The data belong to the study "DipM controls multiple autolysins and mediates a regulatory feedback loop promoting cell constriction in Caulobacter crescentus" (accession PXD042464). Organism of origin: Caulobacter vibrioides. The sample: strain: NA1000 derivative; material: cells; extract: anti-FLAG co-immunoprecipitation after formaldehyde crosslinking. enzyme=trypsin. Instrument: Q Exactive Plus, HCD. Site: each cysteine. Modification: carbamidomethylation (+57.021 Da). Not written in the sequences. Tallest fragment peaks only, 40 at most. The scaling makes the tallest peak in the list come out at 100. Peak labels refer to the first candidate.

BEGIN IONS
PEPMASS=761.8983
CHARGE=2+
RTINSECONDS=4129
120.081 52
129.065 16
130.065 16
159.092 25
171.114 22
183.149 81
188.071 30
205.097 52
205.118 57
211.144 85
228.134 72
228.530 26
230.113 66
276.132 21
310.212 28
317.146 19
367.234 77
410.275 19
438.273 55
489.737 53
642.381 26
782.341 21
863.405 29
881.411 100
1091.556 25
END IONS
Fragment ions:
mz,ion
205.118,y2+ +VS
642.381,y7+
230.113,b2+ +TQ
317.146,b3+ +S
782.341,b8+
881.411,b9+ +V
1091.556,b11+ +PL
863.405,b9-H2O+
228.134,int(VGA)
310.212,int(VPL)
367.234,int(PLVG)
438.273,int(PLVGA)
120.081,immonium F
Match: TQSFGGGFVPLVGAVS - high, 90%
Modifications: none
Mass error: -0.5 ppm
Share of listed intensity explained: 58%
Backbone bonds with an ion: 6 of 15
Protein: CsgG-related curli protein (CCNA_01766, A0A0H3C7C9)
Species: Caulobacter vibrioides
Observed mass: 1521.782 Da
Termini: one end was not made by the enzyme
Stretches of unproven order: T1-Q2, F4-F8, P10-L11, V12-A14, V15-S16